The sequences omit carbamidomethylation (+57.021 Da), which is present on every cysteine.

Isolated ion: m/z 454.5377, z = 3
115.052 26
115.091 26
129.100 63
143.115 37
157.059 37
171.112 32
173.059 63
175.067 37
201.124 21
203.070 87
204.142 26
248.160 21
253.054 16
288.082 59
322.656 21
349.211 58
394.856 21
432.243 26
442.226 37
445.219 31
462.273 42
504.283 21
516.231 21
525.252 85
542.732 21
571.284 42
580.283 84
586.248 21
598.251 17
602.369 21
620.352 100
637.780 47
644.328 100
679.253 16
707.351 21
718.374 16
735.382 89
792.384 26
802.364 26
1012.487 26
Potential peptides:
  SDEEEKPDVEGK, strong
Modifications: none | Molecular formula: C55H88N14O26 | Monoisotopic mass: 1360.5994 Da | Intensity explained: 27% | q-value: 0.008 | Source protein: Transcription elongation factor A protein-like 3 (TCEAL3, Q969E4) | Residues: 30-41 | Organism: Homo sapiens | Precursor neutral mass: 1360.591 Da
Interpreted peaks: 432.243 (y(4)), 644.328 (y(6)), 580.283 (y(10)++), 637.780 (y(11)++), 203.070 (b(2)), 442.226 (y(8)-H2O++), 1012.487 (y(9)-H2O), 516.231 (internal-EEEK)

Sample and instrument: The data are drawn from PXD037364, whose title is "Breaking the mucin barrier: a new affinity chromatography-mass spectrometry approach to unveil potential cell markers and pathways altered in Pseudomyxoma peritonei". The study covers Homo sapiens and Trypanosoma cruzi cruzi. The peptides result from digestion with trypsin. Data were collected on TripleTOF 6600.